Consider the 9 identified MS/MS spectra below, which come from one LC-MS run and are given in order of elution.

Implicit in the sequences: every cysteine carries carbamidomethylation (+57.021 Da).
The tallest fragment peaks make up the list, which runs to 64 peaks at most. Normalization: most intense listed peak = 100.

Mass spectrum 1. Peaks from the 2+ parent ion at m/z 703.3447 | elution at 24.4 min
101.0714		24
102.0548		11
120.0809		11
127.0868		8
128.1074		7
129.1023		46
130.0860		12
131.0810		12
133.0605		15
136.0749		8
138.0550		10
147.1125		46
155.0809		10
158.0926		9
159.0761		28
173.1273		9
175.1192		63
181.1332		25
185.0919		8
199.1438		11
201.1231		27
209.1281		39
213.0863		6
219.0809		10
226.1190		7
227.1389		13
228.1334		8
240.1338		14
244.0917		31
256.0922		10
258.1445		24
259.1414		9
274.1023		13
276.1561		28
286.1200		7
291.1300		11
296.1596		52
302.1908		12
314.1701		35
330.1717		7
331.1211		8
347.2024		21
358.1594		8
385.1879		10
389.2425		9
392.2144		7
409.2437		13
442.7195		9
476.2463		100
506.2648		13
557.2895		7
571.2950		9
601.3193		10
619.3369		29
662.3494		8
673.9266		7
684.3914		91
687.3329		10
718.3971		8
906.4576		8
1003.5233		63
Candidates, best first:
1. ASDQPGMVINTGSK isolated at M+1 (confidence 0.99)
Modifications: none
Elemental formula: C57H97N17O22S
Matched intensity: 30%
Backbone bonds with an ion: 9 of 13
From protein: Uncharacterized protein (PTTT1_LOCUS54637, A0A8J9X900)
Stretches of unproven order: A1-S2, G6-M7, T11-S13
Assignments:
* 147.1125 = y1
* 392.2144 = y4
* 506.2648 = y5
* 619.3369 = y6
* 718.3971 = y7
* 906.4576 = y9
* 1003.5233 = y10
* 159.0761 = b2
* 274.1023 = b3
* 129.1023 = y1-H2O
* 130.0860 = y1-NH3
* 601.3193 = y6-H2O
* 557.2895 = y11-H2O++
* 256.0922 = b3-H2O
* 131.0810 = a2
* 286.1200 = int. PGM
* 385.1879 = int. PGMV
* 101.0714 = imm Q

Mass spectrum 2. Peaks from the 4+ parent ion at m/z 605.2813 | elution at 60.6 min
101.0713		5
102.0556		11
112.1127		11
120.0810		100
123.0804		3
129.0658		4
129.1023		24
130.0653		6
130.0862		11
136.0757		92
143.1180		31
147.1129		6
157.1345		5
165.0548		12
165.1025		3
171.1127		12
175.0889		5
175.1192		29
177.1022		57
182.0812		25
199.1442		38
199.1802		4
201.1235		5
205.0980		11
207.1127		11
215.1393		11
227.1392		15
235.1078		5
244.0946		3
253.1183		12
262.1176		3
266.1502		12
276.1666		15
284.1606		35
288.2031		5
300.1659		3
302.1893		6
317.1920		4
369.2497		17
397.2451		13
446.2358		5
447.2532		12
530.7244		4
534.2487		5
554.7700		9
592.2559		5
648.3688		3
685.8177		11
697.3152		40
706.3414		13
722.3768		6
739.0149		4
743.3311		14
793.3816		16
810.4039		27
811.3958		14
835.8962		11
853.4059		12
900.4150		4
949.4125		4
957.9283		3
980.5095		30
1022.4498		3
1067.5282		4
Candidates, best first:
1. GFGLENEGKDFDRDDYLEAAR isolated at M+1 (confidence 0.85)
2. GFGLEN(deam)EGKDFDRDDYLEAAR (confidence 0.10)
The 1 Da shift has two readings: isotope or deamidation.
Modifications: none
Elemental formula: C104H153N29O38
Matched intensity: 39%
Backbone bonds with an ion: 11 of 20
From protein: Uncharacterized protein (PTTT1_LOCUS25558, A0A8J9TDT2)
Stretches of unproven order: G1-F2, L4-N6, G8-K9, F11-D12, R13-D15, Y16-L17
Assignments under the best match:
* 175.1192 = y1
* 317.1920 = y3
* 446.2358 = y4
* 722.3768 = y6
* 554.7700 = y9++
* 685.8177 = y11++
* 743.3311 = y12++
* 835.8962 = y14++
* 900.4150 = y15++
* 205.0980 = b2
* 262.1176 = b3
* 300.1659 = y3-NH3
* 177.1022 = a2
* 102.0556 = imm E
* 120.0810 = imm F
* 136.0757 = imm Y

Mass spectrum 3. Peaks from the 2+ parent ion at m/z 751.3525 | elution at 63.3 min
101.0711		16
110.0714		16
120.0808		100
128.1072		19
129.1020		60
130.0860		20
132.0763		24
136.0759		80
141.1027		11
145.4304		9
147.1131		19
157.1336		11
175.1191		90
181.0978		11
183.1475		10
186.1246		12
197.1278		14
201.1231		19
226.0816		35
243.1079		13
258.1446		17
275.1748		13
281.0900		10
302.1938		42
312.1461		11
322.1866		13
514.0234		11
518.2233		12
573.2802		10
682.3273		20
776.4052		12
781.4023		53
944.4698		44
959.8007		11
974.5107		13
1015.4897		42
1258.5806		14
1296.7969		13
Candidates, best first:
1. NQDQAYVSCFLR isolated at M+1 (confidence 0.99)
Modifications: only the fixed ones
Elemental formula: C64H97N19O21S
Matched intensity: 53%
Backbone bonds with an ion: 6 of 11
From protein: Lon protease homolog, mitochondrial (PHATRDRAFT_18202, B7FSL4)
Stretches of unproven order: N1-Q2, D3-Q4, S8-L11
Assignments:
* 175.1191 = y1
* 682.3273 = y5
* 781.4023 = y6
* 944.4698 = y7
* 1015.4897 = y8
* 1258.5806 = y10
* 243.1079 = b2
* 226.0816 = b2-NH3
* 101.0711 = imm Q
* 120.0808 = imm F
* 136.0759 = imm Y

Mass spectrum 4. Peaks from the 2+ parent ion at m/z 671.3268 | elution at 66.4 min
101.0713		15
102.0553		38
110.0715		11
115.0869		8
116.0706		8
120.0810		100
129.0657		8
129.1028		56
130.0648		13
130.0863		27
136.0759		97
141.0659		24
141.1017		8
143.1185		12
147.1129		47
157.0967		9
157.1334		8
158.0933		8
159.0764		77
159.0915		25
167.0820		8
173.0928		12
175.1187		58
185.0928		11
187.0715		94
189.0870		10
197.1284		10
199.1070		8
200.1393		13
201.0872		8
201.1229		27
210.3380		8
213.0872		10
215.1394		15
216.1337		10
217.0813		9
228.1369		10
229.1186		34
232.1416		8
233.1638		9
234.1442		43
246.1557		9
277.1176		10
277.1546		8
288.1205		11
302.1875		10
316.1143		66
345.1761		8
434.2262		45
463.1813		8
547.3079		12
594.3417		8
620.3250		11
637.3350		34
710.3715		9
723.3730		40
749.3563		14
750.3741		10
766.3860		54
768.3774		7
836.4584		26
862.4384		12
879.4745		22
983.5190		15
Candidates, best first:
1. DAEFIESFK(carb)GR (confidence 0.85)
Modifications: carbamylation on K9
Elemental formula: C59H88N16O20
Matched intensity: 42%
Backbone bonds with an ion: 7 of 10
From protein: Argininosuccinate synthase (PTTT1_LOCUS7083, A0A8J9SPG7)
Stretches of unproven order: D1-A2, S7-K9
Assignments:
* 175.1187 = y1
* 232.1416 = y2
* 637.3350 = y5
* 766.3860 = y6
* 879.4745 = y7
* 187.0715 = b2
* 316.1143 = b3
* 463.1813 = b4
* 158.0933 = y1-NH3
* 620.3250 = y5-NH3
* 749.3563 = y6-NH3
* 862.4384 = y7-NH3
* 159.0764 = a2
* 288.1205 = a3
* 102.0553 = imm E
* 120.0810 = imm F

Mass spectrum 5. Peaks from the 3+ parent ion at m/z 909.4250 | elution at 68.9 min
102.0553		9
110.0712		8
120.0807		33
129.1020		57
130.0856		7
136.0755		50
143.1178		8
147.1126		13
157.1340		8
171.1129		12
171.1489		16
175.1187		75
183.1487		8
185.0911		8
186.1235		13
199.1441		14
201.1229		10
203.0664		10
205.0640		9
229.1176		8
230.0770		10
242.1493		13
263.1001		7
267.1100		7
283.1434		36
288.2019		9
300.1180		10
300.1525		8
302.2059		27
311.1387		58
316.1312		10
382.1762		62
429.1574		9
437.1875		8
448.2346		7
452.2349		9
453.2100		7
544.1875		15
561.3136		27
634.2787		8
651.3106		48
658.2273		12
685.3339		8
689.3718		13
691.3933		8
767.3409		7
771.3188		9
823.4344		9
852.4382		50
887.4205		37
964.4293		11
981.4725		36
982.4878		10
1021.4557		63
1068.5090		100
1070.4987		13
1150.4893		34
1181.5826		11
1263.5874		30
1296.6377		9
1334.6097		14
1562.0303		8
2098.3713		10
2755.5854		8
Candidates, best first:
1. SDAGKPM(ox)ALPSDEDNLSEYQCLIR isolated at M+1 (confidence 0.85)
2. SDAGKPM(ox)ALPSDEDN(deam)LSEYQCLIR (confidence 0.05)
The 1 Da shift has two readings: isotope or deamidation.
Modifications: oxidation on M7
Elemental formula: C113H181N31O43S2
Matched intensity: 38%
Backbone bonds with an ion: 10 of 23
From protein: Uncharacterized protein (PTTT1_LOCUS19790, A0A8J9SUT4)
Stretches of unproven order: S1-D2, A3-L9, P10-N15, C21-L22
Assignments under the best match:
* 175.1187 = y1
* 288.2019 = y2
* 561.3136 = y4
* 689.3718 = y5
* 852.4382 = y6
* 981.4725 = y7
* 1068.5090 = y8
* 1181.5826 = y9
* 203.0664 = b2
* 887.4205 = b9
* 300.1180 = int. PSD
* 316.1312 = int. PM(ox)A
* 429.1574 = int. PSDE
* 544.1875 = int. PSDED
* 658.2273 = int. PSDEDN
* 102.0553 = imm E
* 136.0755 = imm Y

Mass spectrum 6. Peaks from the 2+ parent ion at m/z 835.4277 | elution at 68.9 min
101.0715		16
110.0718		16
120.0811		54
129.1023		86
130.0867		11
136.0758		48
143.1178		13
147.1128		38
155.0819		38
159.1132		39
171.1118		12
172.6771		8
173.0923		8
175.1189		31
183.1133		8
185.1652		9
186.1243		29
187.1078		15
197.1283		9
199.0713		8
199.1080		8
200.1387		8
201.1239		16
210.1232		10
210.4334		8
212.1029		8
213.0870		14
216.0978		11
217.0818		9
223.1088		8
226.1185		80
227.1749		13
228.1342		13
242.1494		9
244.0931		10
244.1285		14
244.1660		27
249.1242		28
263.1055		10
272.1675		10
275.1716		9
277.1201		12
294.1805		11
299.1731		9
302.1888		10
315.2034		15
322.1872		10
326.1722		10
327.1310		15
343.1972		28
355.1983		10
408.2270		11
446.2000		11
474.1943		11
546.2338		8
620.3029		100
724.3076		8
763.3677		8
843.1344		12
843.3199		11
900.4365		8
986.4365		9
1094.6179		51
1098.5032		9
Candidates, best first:
1. ATAVQVLSYDPDNFK isolated at M+2 (confidence 0.90)
Modifications: none
Elemental formula: C75H114N18O25
Matched intensity: 50%
Backbone bonds with an ion: 8 of 14
From protein: peptidylprolyl isomerase (PTTT1_LOCUS7101, A0A8J9T6F8)
Stretches of unproven order: A1-T2, Q5-V6, L7-D10, P11-D12
Assignments:
* 147.1128 = y1
* 294.1805 = y2
* 408.2270 = y3
* 620.3029 = y5
* 1098.5032 = y9
* 173.0923 = b2
* 244.1285 = b3
* 343.1972 = b4
* 129.1023 = y1-H2O
* 130.0867 = y1-NH3
* 155.0819 = b2-H2O
* 226.1185 = b3-H2O
* 315.2034 = a4
* 299.1731 = int. AVQ
* 327.1310 = int. PDN
* 474.1943 = int. PDNF
* 101.0715 = imm Q
* 120.0811 = imm F
* 136.0758 = imm Y

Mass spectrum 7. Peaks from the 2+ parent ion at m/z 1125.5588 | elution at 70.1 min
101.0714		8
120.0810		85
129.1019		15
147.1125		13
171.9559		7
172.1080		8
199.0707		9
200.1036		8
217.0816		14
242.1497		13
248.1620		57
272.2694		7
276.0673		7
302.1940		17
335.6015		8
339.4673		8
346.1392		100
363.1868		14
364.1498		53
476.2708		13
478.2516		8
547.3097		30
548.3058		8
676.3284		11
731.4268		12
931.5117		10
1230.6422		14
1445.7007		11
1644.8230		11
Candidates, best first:
1. DTFLQAQSQANDAQALALDTK isolated at M+1 (confidence 0.99)
Modifications: none
Elemental formula: C95H153N27O36
Matched intensity: 84%
Backbone bonds with an ion: 11 of 20
From protein: Uncharacterized protein (PTTT1_LOCUS119, A0A8J9RXB3)
Stretches of unproven order: D1-T2, L4-Q5, Q7-Q9, A10-Q14, A15-L16
Assignments:
* 147.1125 = y1
* 248.1620 = y2
* 363.1868 = y3
* 476.2708 = y4
* 547.3097 = y5
* 731.4268 = y7
* 1230.6422 = y12
* 1644.8230 = y16
* 217.0816 = b2
* 364.1498 = b3
* 676.3284 = b6
* 129.1019 = y1-H2O
* 199.0707 = b2-H2O
* 346.1392 = b3-H2O
* 172.1080 = int. QA-CO
* 200.1036 = int. QA
* 242.1497 = int. LQ
* 101.0714 = imm Q
* 120.0810 = imm F

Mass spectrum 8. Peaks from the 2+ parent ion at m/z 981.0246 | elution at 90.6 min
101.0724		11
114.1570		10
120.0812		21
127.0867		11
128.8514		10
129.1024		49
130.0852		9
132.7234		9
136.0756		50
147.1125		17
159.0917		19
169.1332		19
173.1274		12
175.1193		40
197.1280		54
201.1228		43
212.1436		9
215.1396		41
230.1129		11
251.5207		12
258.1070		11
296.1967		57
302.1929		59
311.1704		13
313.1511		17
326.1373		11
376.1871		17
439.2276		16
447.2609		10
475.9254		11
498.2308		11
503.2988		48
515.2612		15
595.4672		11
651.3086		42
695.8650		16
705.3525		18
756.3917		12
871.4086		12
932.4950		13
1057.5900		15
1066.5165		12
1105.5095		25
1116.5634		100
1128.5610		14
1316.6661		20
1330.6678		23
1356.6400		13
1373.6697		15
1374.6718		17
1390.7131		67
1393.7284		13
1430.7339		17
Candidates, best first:
1. LSTTQLSLPSGAVSDWGIK isolated at M+1 (confidence 0.90)
Modifications: none
Elemental formula: C87H142N22O29
Matched intensity: 30%
Backbone bonds with an ion: 7 of 18
From protein: Uncharacterized protein (PTTT1_LOCUS55612, A0A8J9THA9)
Stretches of unproven order: L1-S2, T3-L6, S7-L8, P9-S10, G11-V13, S14-D15, W16-I18
Assignments:
* 147.1125 = y1
* 503.2988 = y4
* 705.3525 = y6
* 932.4950 = y9
* 1116.5634 = y11
* 1316.6661 = y13
* 201.1228 = b2
* 129.1024 = y1-H2O
* 130.0852 = y1-NH3
* 173.1274 = a2
* 313.1511 = int. PSGA
* 159.0917 = imm W

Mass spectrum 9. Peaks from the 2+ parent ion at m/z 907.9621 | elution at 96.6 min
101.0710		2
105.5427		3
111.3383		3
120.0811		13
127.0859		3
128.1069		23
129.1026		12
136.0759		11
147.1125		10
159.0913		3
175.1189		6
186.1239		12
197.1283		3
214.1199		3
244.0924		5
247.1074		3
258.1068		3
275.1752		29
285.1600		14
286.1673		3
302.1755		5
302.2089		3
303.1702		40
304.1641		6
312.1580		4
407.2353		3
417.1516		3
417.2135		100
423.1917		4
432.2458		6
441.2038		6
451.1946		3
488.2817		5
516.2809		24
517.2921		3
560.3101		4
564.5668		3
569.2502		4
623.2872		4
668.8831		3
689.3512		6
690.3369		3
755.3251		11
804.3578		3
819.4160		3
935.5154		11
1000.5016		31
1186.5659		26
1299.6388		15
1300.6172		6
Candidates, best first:
1. (ac)-IFNVIGEPVDEQGEVK (confidence 0.90)
Modifications: acetylation on the N-terminus
Elemental formula: C81H127N19O28
Matched intensity: 75%
Backbone bonds with an ion: 10 of 15
From protein: ATP synthase subunit beta, chloroplastic (atpB, A0T0D2)
Stretches of unproven order: I1-F2, G6-E7, P8-V9, G13-V15
Assignments:
* 147.1125 = y1
* 432.2458 = y4
* 560.3101 = y5
* 689.3512 = y6
* 804.3578 = y7
* 1000.5016 = y9
* 1186.5659 = y11
* 1299.6388 = y12
* 303.1702 = b2
* 417.2135 = b3
* 516.2809 = b4
* 129.1026 = y1-H2O
* 285.1600 = b2-H2O
* 128.1069 = a1
* 275.1752 = a2
* 186.1239 = int. NV-CO
* 197.1283 = int. PV
* 214.1199 = int. NV
* 258.1068 = int. EQ
* 312.1580 = int. PVD
* 101.0710 = imm Q
* 120.0811 = imm F

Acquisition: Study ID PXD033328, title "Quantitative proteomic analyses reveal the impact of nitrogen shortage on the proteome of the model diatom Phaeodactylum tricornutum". Organism(s): Phaeodactylum tricornutum. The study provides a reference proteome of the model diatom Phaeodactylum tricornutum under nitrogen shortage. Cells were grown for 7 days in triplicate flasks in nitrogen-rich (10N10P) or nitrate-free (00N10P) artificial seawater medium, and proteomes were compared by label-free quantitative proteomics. Conditions of this sample: strain: Pt1 CCMP2561; material: cells; time: 7 days. Digest: trypsin. MS2 spectra: HCD, acquired on Q Exactive HF.